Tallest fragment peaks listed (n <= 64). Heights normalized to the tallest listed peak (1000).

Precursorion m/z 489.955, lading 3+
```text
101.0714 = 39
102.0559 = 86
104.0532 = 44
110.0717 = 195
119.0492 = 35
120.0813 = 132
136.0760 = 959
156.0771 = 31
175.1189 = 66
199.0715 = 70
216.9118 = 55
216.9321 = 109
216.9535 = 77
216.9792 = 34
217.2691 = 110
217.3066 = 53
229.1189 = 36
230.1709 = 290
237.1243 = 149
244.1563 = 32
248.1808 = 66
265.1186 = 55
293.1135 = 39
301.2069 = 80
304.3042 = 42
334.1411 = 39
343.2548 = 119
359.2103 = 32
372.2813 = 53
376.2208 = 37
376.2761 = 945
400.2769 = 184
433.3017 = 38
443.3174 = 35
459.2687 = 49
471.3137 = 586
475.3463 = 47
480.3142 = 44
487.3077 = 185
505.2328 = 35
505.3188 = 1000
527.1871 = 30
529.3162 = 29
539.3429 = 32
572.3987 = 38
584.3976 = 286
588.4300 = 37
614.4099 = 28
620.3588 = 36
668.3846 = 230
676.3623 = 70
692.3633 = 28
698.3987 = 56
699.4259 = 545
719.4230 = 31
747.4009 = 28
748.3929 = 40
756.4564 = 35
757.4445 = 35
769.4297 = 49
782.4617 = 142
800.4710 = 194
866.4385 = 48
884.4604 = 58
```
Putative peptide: (tmt)-AVALDTYEK(tmt) (0.99)
PTMs: a TMT 6/10/11-plex tag on the N-terminus and a TMT 6/10/11-plex tag on K9 | Formula: C61[13C]8H112N12[15N]2O20 | Bond coverage: 8 of 8 | Protein: Conserved oligomeric Golgi complex subunit 4 (Cog4, A6IZ72) | Neutral mass: 1466.843 Da | Residues whose order the peaks leave open: none
Assignments:
ion	m/z
y2	505.32
imm Y	136.08
y1	376.28
b3	471.31
b5	699.43
whole tag	230.17
b4	584.40
y3	668.38
b6	800.47
y2-H2O	487.31
b2	400.28
int. TY-CO	237.12
b6-H2O	782.46
imm E	102.06
b1	301.21
y5	884.46
int. TY	265.12
a2	372.28
y4	769.43
y5-H2O	866.44
int. YE	293.11
int. LD	229.12
a3	443.32
y2-H2O^2+	244.16

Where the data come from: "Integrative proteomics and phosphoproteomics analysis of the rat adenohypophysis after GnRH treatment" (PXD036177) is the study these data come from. The origin of the sample is Rattus norvegicus. Conditions of this sample: material: adenohypophysis; multiplexed conditions: negative control and GnRH (gonadorelin) treated. The digestion used trypsin. Instrument = Q Exactive HF; fragmentation = HCD.